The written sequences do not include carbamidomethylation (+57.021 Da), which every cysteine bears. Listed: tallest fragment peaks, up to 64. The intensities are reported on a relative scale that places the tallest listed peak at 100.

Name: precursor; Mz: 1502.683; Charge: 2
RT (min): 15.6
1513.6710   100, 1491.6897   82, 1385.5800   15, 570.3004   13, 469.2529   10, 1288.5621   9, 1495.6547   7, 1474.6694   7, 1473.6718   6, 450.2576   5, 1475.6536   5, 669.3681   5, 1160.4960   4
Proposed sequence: LEDLDNLDLEDIDTTDINLDEDILDD (0.50)
Matched peaks:
y13-H2O 1473.67
y13-NH3 1474.67
y13 1491.69
b13-H2O 1495.65
b13 1513.67

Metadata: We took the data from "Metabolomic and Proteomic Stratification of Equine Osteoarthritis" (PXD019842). The sample was sourced from Equus caballus. Sample conditions: material: synovial fluid; extract: native (no depletion). Proteins were digested with trypsin. Which instrument? Q Exactive.